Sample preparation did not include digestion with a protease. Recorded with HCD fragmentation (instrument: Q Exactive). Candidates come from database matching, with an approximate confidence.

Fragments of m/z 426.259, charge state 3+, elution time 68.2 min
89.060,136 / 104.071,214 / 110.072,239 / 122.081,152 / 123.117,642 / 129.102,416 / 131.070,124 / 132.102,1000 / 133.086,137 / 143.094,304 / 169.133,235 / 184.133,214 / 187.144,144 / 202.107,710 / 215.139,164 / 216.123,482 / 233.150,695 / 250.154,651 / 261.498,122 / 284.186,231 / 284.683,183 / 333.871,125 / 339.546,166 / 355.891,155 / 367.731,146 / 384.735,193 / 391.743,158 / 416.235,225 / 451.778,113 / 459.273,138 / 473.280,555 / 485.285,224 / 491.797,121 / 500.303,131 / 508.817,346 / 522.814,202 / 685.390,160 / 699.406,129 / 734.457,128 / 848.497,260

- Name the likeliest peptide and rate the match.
  KELILHNPVTL
Confidence: 99%

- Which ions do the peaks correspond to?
  132.102 = y1, 233.150 = y2, 473.280 = b8++, 848.497 = b7, 110.072 = imm. H, 522.814 = b9++, 215.139 = y2-H2O, 367.731 = b6++, 734.457 = b6